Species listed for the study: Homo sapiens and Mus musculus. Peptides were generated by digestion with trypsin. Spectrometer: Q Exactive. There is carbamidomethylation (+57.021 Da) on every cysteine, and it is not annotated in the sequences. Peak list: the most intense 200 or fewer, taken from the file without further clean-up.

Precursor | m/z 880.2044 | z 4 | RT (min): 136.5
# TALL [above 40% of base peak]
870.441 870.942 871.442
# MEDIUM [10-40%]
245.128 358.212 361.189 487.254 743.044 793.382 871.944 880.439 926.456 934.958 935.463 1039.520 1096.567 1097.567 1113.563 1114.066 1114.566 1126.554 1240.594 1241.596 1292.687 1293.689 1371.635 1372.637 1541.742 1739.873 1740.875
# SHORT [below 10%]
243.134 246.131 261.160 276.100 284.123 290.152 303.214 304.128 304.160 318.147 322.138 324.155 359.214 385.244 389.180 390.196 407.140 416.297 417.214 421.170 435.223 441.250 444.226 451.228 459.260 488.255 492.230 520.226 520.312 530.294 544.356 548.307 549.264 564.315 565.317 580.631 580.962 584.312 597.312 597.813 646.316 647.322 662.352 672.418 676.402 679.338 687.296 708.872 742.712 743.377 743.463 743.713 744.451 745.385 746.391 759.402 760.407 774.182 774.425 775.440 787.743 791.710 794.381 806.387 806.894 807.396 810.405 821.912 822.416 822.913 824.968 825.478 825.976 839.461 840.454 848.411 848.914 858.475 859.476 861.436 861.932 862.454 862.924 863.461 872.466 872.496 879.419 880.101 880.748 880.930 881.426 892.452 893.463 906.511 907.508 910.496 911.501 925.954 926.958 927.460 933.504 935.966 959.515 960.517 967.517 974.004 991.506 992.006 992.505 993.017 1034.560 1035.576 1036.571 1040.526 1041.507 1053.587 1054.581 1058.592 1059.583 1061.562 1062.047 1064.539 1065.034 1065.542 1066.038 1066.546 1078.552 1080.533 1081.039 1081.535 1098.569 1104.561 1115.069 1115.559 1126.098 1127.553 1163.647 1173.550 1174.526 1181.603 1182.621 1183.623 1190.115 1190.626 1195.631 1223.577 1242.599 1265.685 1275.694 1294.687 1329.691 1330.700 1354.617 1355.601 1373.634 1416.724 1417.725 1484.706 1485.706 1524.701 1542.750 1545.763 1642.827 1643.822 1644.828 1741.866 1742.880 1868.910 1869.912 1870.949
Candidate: YASLLKYAGEPVPFIEPPESFEFYAQQLRK
Chance of being right: 99%
Next best: none close
PTMs: none | Molecular formula: C168H245N37O46 | Precursor error: -2.4 ppm | Intensity explained: 65% | Bonds covered: 24 of 29 | Source protein: Leucine-rich PPR motif-containing protein, mitochondrial (LRPPRC, P42704) | Protein's organism: Homo sapiens
Identified fragments: 243.134 is int. IE | 245.128 is int. PF | 246.131 is int. PF 13C | 261.160 is int. FI | 284.123 is int. GEP | 303.214 is y2 | 304.128 is b3-H2O | 322.138 is b3 | 324.155 is int. EPP | 358.212 is int. PFI | 359.214 is int. PFI 13C | 385.244 is int. ASLL | 416.297 is y3 | 417.214 is b4-H2O | 421.170 is int. YAGE | 435.223 is b4 | 441.250 is int. PVPF | 487.254 is int. PFIE | 488.255 is int. PFIE 13C | 520.312 is a5 | 530.294 is b5-H2O | 544.356 is y4 | 548.307 is b5 | 580.631 is y14+++ | 580.962 is y14+++ 13C | 597.312 is b11++ | 597.813 is b11++ 13C | 672.418 is y5 | 676.402 is b6 | 687.296 is int. PPESFE | 708.872 is y11++ | 742.712 is y18+++ | 743.044 is y18+++ 13C | 743.377 is y18+++ 13C2 | 743.713 is y18+++ 13C3 | 821.912 is y13++ | 822.416 is y13++ 13C | 822.913 is y13++ 13C2 | 839.461 is b7 | 861.436 is y14-H2O++ | 861.932 is y14-NH3++ | 870.441 is y14++ | 870.942 is y14++ 13C | 871.442 is y14++ 13C2 | 871.944 is y14++ 13C3 | 906.511 is y7 | 907.508 is y7 13C | 910.496 is b8 | 911.501 is b8 13C | 925.954 is y15-H2O++ | 926.456 is y15-NH3++ | 926.958 is y15-NH3++ 13C | 927.460 is y15-NH3++ 13C2 | 934.958 is y15++ | 935.463 is y15++ 13C | 935.966 is y15++ 13C2 | 967.517 is b9 | 991.506 is y16++ | 992.006 is y16++ 13C | 992.505 is y16++ 13C2 | 1053.587 is y8 | 1054.581 is y8 13C | 1078.552 is b10-H2O | 1096.567 is b10 | 1097.567 is b10 13C | 1098.569 is b10 13C2 | 1104.561 is y18-H2O++ | 1113.563 is y18++ | 1114.066 is y18++ 13C | 1114.566 is y18++ 13C2 | 1115.069 is y18++ 13C3 | 1182.621 is y9 | 1183.623 is y9 13C | 1292.687 is b12 | 1293.689 is b12 13C | 1294.687 is b12 13C2 | 1329.691 is y10 | 1330.700 is y10 13C | 1416.724 is y11 | 1417.725 is y11 13C | 1545.763 is y12 | 1642.827 is y13 | 1643.822 is y13 13C | 1644.828 is y13 13C2 | 1739.873 is y14 | 1740.875 is y14 13C | 1741.866 is y14 13C2 | 1742.880 is y14 13C3 | 1868.910 is y15 | 1869.912 is y15 13C